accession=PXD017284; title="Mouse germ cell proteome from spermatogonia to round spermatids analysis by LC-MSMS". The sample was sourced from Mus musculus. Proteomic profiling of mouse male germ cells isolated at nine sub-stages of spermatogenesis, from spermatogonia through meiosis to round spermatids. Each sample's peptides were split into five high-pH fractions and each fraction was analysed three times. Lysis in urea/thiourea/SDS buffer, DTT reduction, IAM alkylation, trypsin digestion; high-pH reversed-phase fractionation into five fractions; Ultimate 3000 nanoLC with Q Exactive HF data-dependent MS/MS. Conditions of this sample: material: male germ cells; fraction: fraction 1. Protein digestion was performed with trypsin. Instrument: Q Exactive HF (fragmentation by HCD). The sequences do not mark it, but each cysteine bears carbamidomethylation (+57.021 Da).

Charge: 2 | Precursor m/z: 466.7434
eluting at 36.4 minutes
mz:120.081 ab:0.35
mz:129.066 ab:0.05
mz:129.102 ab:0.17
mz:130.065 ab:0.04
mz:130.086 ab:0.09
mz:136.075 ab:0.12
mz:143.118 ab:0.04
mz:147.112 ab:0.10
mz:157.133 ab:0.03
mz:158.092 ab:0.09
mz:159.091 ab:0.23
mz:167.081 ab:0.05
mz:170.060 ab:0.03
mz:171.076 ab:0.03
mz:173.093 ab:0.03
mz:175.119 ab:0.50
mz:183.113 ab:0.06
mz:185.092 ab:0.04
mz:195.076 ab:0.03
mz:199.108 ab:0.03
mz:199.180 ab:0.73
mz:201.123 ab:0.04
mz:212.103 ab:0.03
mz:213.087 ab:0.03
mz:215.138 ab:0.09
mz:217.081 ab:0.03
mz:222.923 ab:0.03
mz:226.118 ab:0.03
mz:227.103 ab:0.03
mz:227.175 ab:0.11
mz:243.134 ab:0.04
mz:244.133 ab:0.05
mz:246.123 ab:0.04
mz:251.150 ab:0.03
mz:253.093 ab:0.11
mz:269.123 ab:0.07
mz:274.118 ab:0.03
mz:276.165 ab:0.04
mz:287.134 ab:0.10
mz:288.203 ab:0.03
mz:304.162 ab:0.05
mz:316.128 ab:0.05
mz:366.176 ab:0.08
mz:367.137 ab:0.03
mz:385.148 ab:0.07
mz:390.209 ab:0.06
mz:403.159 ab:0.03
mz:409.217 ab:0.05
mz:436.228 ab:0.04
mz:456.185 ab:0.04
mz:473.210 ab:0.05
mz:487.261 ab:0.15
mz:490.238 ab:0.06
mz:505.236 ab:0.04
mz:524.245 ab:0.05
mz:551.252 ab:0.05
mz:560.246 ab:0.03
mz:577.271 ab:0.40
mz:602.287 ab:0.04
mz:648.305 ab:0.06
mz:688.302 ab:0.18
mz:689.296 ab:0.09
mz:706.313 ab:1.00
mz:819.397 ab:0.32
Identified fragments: y(1) at 175.119 | y(2) at 304.162 | y(3) at 490.238 | y(4) at 577.271 | y(5) at 706.313 | y(6) at 819.397 | b(2) at 227.175 | y(1)-NH3 at 158.092 | y(2)-NH3 at 287.134 | y(3)-NH3 at 473.210 | y(4)-NH3 at 560.246 | y(5)-H2O at 688.302 | a(2) at 199.180 | internal IE-CO at 215.138 | internal ES at 217.081 | internal IE at 243.134 | internal SW-CO at 246.123 | internal SW at 274.118 | internal WE at 316.128 | internal ESW-H2O at 385.148 | internal ESW at 403.159 | imm(W) at 159.091
Interpretation: IIESWER
Confidence: 0.99
PTMs: none | Formula: C42H65N11O13 | Theoretical neutral mass: 931.4763 Da | Intensity explained: 62% | Backbone bonds with an ion: 6 of 6 | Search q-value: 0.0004 | Precursor neutral mass: 931.472 Da | Residues the ladder does not order: none